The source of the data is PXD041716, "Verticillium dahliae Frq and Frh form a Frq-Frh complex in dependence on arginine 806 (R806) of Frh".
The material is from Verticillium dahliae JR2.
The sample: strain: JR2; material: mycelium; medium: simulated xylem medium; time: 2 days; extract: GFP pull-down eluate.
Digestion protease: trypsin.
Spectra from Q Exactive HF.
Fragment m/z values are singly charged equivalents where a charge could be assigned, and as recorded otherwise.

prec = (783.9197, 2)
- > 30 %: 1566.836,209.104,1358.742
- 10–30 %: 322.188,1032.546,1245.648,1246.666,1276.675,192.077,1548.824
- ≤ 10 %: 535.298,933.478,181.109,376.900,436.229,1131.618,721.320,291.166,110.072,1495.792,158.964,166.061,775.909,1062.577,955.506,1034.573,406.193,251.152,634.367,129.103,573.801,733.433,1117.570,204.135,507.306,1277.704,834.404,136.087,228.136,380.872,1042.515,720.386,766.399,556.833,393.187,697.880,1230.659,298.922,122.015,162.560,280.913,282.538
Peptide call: none found